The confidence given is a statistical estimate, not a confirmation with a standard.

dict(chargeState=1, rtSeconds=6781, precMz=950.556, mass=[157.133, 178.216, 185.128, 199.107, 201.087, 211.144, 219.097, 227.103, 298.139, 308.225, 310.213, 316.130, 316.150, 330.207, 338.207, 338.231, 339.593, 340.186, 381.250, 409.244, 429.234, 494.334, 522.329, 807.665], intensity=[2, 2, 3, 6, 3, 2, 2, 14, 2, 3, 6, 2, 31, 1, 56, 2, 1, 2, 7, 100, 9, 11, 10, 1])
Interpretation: (-17.03)-QLLAILPEA 0.99
Modifications: cyclisation to pyroglutamate on the N-terminus
Formula: C45H75N9O13
Share of listed intensity explained: 96%
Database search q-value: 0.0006
From protein: SCAN domain-containing protein 1 (SCAND1, P57086)
Residues: 155-163
Taxon: Homo sapiens
Observed mass: 949.549 Da
Labelled peaks: 409.244 -> b4, 338.207 -> b3, 316.150 -> y3, 227.103 -> internal PE, 494.334 -> a5, 522.329 -> b5, 429.234 -> y4, 381.250 -> a4, 199.107 -> internal PE-CO, 310.213 -> a3, 201.087 -> y2-H2O, 185.128 -> internal LA, 157.133 -> internal LA-CO, 211.144 -> internal LP, 340.186 -> internal LPE, 219.097 -> y2, 298.139 -> y3-H2O

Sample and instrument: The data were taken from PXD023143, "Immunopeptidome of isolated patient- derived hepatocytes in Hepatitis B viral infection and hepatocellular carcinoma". Material from Homo sapiens was analysed. The peptides were measured without protease digestion. Data were collected with HCD fragmentation on Orbitrap Fusion Lumos.